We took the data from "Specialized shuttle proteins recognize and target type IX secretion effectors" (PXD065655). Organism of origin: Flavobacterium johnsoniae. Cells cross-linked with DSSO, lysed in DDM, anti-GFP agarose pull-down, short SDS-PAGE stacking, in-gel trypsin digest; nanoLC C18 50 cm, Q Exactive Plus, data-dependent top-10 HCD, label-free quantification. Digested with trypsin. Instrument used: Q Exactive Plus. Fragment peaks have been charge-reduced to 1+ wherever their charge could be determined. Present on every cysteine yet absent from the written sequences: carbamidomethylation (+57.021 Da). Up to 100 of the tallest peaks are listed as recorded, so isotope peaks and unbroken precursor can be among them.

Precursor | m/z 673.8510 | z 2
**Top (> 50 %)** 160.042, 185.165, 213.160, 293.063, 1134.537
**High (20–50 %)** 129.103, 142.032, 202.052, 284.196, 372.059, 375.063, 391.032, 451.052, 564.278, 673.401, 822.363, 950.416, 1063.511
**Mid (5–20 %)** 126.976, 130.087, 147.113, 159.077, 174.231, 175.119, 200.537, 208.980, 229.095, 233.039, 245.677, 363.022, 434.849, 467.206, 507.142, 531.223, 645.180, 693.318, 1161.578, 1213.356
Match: VIALQEEYPER 99%
Elemental formula: C60H95N15O20
Precursor error: -0.2 ppm
Cleavages seen: 7 of 10
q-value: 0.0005
Organism: Flavobacterium johnsoniae
Identified fragments: 1134.537 y9, 185.165 a2, 213.160 b2, 950.416 y7, 822.363 y6, 1063.511 y8, 564.278 y4, 284.196 b3, 693.318 y5, 175.119 y1, 467.206 y7-NH3++